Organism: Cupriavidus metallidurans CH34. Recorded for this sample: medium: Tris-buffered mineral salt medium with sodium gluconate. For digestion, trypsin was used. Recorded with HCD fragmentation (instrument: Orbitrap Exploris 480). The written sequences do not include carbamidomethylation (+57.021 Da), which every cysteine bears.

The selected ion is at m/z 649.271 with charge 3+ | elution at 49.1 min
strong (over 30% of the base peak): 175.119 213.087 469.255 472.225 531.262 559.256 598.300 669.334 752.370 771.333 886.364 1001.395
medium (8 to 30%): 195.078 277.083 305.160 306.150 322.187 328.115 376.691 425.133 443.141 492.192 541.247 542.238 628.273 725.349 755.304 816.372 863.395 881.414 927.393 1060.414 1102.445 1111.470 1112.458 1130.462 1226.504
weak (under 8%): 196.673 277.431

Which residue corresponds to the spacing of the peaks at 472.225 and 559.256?
Peak-to-peak difference 87.031; matches serine (S), residue mass 87.032.

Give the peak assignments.
m/z 175.119: y1
m/z 213.087: internal-PD
m/z 277.083: internal-EM[+15.9949]
m/z 305.160: y2-NH3
m/z 322.187: y2
m/z 328.115: internal-PDD
m/z 443.141: internal-PDDD
m/z 469.255: y3
m/z 472.225: b5
m/z 492.192: b10-H2O++
m/z 531.262: a6
m/z 541.247: b6-H2O
m/z 542.238: b6-NH3
m/z 559.256: b6
m/z 598.300: y4
m/z 669.334: y5
m/z 752.370: y6-CH4SO
m/z 771.333: b8
m/z 816.372: y6
m/z 881.414: y7-CH4SO
m/z 886.364: b9
m/z 927.393: y7-H2O
m/z 1001.395: b10
m/z 1111.470: y9-CH4SO

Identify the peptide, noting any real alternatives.
SRGGNSPDDDEM[+15.9949]AEFFR - 99%

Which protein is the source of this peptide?
Probable periplasmic serine endoprotease DegP-like (mucD, Q1LKM7), residues 64 to 80.

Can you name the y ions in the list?
y1, y2, y3, y4, y5 and y6.